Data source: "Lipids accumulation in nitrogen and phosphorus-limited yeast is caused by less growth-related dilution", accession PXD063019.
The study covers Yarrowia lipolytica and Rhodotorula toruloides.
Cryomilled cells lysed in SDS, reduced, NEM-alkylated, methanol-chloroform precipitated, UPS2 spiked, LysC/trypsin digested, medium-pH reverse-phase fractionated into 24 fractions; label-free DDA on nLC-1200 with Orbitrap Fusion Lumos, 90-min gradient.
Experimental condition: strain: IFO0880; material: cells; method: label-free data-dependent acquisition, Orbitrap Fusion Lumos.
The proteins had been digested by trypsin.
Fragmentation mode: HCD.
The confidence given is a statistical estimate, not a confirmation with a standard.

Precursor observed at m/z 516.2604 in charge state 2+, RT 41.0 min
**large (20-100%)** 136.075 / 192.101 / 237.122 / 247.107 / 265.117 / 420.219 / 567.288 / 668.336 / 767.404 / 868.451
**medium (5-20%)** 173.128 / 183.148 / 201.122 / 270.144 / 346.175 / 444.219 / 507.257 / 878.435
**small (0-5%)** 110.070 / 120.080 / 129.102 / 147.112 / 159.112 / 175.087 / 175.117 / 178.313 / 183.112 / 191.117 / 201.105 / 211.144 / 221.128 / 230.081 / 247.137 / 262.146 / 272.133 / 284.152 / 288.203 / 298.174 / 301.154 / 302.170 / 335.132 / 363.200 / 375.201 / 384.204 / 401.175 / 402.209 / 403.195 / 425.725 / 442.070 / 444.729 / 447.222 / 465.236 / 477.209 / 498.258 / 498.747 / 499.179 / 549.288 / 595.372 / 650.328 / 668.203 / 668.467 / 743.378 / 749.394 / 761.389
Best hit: YTVTFGTSR (high)
Precursor error: -2.0 ppm; Matched intensity: 82%; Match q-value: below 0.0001; Measured neutral mass: 1030.506 Da; Cleavage: one end was not made by the enzyme
Marked peaks: 120.080 imm(F) | 136.075 imm(Y) | 173.128 internal TV-CO | 175.117 y1+ | 183.112 internal TV-H2O | 201.122 internal TV | 237.122 a2+ | 247.107 b2-H2O+ | 262.146 y2+ | 265.117 b2+ | 284.152 y5++ | 302.170 internal TVT | 346.175 b3-H2O+ | 363.200 y3+ | 375.201 y7-H2O++ | 384.204 y7++ | 402.209 y4-H2O+ | 403.195 y4-NH3+ | 420.219 y4+ | 425.725 y8-H2O++ | 447.222 b4-H2O+ | 465.236 b4+ | 507.257 parent-H2O++ | 567.288 y5+ | 650.328 y6-H2O+ | 668.336 y6+ | 749.394 y7-H2O+ | 767.404 y7+ | 868.451 y8+